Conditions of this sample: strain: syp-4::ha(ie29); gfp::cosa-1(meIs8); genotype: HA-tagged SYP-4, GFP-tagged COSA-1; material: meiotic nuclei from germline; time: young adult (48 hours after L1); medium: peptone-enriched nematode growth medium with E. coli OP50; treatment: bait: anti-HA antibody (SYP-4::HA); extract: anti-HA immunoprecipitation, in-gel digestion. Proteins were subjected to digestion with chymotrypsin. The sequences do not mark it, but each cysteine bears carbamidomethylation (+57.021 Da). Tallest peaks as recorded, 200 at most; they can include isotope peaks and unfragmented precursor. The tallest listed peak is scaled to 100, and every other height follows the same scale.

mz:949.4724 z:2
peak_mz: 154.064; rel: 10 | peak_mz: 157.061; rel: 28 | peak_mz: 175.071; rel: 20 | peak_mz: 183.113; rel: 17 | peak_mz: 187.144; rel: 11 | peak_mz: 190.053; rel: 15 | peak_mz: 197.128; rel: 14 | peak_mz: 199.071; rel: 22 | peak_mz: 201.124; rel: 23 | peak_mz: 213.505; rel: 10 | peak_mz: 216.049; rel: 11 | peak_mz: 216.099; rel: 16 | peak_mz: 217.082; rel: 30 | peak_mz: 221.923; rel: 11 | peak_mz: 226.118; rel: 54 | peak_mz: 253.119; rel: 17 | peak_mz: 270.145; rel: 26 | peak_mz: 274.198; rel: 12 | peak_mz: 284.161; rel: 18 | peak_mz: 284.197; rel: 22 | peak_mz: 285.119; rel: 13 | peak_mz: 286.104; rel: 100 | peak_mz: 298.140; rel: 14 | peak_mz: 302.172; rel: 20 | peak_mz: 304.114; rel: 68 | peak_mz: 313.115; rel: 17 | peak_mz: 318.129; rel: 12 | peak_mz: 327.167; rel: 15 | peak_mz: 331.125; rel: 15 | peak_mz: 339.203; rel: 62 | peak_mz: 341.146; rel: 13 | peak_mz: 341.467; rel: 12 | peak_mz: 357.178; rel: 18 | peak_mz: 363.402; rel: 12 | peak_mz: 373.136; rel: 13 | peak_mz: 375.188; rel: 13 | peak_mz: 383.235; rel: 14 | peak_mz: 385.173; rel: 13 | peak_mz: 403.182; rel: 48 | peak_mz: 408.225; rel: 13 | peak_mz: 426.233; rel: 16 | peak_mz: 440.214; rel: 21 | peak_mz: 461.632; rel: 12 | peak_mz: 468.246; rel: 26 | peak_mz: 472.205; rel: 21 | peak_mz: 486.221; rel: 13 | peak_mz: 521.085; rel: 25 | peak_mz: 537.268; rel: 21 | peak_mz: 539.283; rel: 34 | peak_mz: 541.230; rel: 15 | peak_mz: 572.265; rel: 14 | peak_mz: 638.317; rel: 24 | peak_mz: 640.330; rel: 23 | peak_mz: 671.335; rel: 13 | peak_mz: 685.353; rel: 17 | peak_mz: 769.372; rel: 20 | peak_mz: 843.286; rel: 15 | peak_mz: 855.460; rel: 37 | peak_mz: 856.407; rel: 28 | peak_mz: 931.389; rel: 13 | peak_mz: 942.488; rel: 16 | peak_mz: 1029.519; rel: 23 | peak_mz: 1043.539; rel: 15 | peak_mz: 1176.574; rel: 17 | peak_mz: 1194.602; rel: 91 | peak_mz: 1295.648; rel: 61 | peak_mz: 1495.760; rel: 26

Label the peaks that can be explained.
m/z 253.119: y2 +SF
m/z 468.246: y4 +KS
m/z 539.283: y5 +A
m/z 640.330: y6 +T
m/z 769.372: y7 +E
m/z 856.407: y8 +S
m/z 1194.602: y11 +PQI
m/z 1295.648: y12 +T
m/z 1495.760: y14 +SI
m/z 175.071: b2 +SS
m/z 304.114: b3 +E
m/z 403.182: b4 +V
m/z 157.061: b2-H2O
m/z 286.104: b3-H2O
m/z 385.173: b4-H2O
m/z 472.205: b5-H2O
m/z 375.188: a4
m/z 183.113: internal-SI-H2O
m/z 199.071: internal-SE-H2O
m/z 201.124: internal-SI
m/z 217.082: internal-SE
m/z 226.118: internal-PQ
m/z 284.161: internal-SIT-H2O
m/z 302.172: internal-SIT
m/z 318.129: internal-SET
m/z 327.167: internal-TPQ
m/z 339.203: internal-PQI
m/z 426.233: internal-PQIS

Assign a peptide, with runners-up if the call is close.
SSEVSITPQISETAKSSF
Probability correct: 0.99

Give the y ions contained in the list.
y2, y4, y5, y6, y7, y8, y11, y12 and y14.

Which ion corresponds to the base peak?
The identity of the m/z 286.104 peak is b3-H2O: the first 3 residues (SSE), charge 1+ after loss of water.